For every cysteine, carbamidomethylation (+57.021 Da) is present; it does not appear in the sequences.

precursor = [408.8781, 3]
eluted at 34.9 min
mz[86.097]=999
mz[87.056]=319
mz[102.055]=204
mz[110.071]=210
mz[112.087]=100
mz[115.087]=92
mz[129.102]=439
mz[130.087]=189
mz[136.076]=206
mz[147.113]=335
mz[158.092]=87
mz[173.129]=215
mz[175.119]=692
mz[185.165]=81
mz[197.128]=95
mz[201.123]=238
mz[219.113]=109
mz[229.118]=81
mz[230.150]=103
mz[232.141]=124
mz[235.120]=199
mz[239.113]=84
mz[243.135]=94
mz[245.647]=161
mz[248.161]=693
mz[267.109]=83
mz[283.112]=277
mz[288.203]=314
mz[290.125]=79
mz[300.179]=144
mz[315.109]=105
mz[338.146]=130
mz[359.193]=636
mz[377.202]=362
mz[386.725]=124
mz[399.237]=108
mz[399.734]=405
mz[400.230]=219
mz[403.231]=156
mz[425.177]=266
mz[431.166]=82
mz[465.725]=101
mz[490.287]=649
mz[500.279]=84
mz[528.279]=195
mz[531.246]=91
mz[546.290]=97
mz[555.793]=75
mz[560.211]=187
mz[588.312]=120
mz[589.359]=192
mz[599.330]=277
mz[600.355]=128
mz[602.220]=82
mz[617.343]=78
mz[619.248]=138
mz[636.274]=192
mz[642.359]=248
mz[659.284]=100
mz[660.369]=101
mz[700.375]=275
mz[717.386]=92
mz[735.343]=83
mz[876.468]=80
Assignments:
y1+ +K 147.113
y2+ +T 248.161
y3+ +E 377.202
y4+ +I 490.287
y4++ 245.647
y5+ +V 589.359
y8+ +TGE 876.468
y10++ +PH 555.793
b6+ 636.274
b7+ +V 735.343
y1-H2O+ 129.102
y1-NH3+ 130.087
y2-H2O+ 230.150
y3-H2O+ 359.193
b6-NH3+ 619.248
b10-NH3++ 531.246
a1+ 87.056
int. EV-CO 201.123
int. EV 229.118
int. PH 235.120
int. HT 239.113
int. IE 243.135
int. HTGE 425.177
Imm-L/I 86.097
Imm-E 102.055
Imm-H 110.071
Candidate: NPHTGEVIETK
Probability correct: 0.99
Modified residues: none | Chemical formula: C52H85N15O19 | Mass error: -1.7 ppm | Bonds covered: 7 of 10 | Protein: MvaT (mvaT, Q9HW86) | Position in protein: 87-97 | Species: Pseudomonas aeruginosa | Order taken from the database: P2-H3, T4-E6

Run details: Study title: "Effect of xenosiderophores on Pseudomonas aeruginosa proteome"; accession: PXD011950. In terms of species, the sample is from Pseudomonas aeruginosa PAO1. Conditions of this sample: strain: PAO1; material: cell lysate; medium: iron-starvation medium. Proteins were subjected to digestion with trypsin. The data come from Q Exactive.